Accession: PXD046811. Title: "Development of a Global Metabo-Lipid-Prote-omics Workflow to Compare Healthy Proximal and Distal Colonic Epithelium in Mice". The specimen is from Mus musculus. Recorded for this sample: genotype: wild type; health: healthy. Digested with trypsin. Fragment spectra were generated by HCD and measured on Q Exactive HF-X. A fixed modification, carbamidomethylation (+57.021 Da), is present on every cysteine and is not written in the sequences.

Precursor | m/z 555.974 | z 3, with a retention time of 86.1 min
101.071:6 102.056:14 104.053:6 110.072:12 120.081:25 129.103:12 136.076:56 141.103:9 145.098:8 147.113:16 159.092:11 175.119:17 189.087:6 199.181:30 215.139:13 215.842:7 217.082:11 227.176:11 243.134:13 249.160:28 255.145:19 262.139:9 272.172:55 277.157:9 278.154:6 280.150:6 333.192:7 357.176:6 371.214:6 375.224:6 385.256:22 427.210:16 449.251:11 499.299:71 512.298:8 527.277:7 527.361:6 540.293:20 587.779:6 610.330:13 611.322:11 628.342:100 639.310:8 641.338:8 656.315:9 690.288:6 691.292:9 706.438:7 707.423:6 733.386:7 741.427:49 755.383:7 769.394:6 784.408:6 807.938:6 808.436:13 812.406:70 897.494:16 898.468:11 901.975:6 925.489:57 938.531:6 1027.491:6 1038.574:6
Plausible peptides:
#1 AFAHITGGGLLENIPR (confidence 0.99)
PTMs: none
Intensity explained: 67%
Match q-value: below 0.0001
Protein: Trifunctional purine biosynthetic protein adenosine-3 (Gart, Q64737)
Species: Mus musculus
Neutral mass: 1664.900 Da
Order not shown by the fragments: A1-H4
Interpreted peaks: {"102.056": "immonium E", "110.072": "immonium H", "120.081": "immonium F", "175.119": "y1", "199.181": "internal LL-CO", "215.139": "internal IT", "227.176": "internal LL", "243.134": "internal LE", "255.145": "y2-NH3", "272.172": "y2", "357.176": "internal LEN", "371.214": "y6++", "385.256": "y3", "427.210": "b4", "499.299": "y4", "512.298": "a5", "540.293": "b5", "610.330": "y5-H2O", "611.322": "y5-NH3", "628.342": "y5", "641.338": "b6", "741.427": "y6", "755.383": "b8", "784.408": "a9", "812.406": "b9", "897.494": "a10", "925.489": "b10", "1038.574": "b11"}
Probable second peptide in the scan: YLSEFEEIEGHWK/3 at m/z 556.26, with y1 147.113, b2 277.157, y2 333.192, y4 527.277, y5 656.315, y6 769.394, y8 1027.491